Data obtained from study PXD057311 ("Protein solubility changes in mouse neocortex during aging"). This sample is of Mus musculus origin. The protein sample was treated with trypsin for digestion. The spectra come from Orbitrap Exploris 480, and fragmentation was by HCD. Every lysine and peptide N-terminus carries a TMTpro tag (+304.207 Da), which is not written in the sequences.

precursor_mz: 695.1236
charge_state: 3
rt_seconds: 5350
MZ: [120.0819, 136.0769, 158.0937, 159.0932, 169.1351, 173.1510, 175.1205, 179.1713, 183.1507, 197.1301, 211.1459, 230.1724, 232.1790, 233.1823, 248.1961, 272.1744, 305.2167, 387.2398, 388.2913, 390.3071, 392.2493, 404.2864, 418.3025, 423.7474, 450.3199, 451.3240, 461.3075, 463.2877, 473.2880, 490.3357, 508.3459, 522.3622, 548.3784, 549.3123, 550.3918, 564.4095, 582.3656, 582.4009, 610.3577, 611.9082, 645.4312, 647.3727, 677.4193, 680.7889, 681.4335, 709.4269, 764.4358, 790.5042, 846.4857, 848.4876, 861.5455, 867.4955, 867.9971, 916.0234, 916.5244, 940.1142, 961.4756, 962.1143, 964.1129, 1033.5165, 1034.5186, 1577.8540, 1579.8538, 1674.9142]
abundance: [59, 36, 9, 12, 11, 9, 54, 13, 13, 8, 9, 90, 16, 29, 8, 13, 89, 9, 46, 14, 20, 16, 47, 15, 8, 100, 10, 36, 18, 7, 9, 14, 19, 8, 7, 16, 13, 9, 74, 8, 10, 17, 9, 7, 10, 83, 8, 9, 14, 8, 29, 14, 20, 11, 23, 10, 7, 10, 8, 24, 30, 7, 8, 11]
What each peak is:
y1: 451.32
y2: 522.36
y5: 861.55
b1: 418.30
b4: 677.42
b5: 790.50
b6++: 611.91
a1: 390.31
cleaved tag: 305.22
Proposed sequence: LTSAIKPEIAK
Posterior probability: 99%
Mods: only the fixed ones; Chemical formula: C77[13C]21H170N16[15N]6O25; Theoretical neutral mass: 2082.3234 Da; Share of listed intensity explained: 23%; Bond coverage: 6 of 10; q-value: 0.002; Protein: Granule associated Rac and RHOG effector 1 (Garre1, Q8C5X1); Neutral mass: 2082.349 Da